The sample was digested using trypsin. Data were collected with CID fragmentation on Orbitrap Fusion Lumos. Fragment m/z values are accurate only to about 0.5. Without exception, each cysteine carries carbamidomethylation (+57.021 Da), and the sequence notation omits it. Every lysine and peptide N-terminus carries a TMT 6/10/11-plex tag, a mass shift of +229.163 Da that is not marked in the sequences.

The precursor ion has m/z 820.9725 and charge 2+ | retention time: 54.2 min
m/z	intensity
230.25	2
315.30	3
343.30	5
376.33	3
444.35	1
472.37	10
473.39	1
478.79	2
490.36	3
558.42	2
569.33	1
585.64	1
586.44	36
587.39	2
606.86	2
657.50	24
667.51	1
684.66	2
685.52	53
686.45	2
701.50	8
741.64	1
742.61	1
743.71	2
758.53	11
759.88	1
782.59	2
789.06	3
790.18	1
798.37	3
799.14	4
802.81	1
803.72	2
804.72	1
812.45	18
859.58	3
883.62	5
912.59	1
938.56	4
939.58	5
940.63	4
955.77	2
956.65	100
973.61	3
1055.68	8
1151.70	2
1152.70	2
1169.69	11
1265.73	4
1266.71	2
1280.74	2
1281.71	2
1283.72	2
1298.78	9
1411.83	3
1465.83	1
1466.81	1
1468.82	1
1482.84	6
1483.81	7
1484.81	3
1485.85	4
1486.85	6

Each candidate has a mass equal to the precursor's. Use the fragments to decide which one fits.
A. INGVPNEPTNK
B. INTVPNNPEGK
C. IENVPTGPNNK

The answer is C, IENVPTGPNNK. Matched ions (b and y): 6 for A, 7 for B and 20 for C.

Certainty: 99%
Explained peaks: {"315.30": "a1", "343.30": "b1", "376.33": "y1", "444.35": "a2", "472.37": "b2", "490.36": "y2", "558.42": "a3", "586.44": "b3", "657.50": "a4", "667.51": "b4-H2O", "685.52": "b4", "686.45": "b4 13C", "701.50": "y4", "758.53": "y5", "782.59": "b5", "859.58": "y6", "883.62": "b6", "938.56": "y7-H2O", "939.58": "y7-NH3", "940.63": "b7", "956.65": "y7", "1055.68": "y8", "1169.69": "y9", "1265.73": "b10", "1266.71": "b10 13C", "1298.78": "y10"}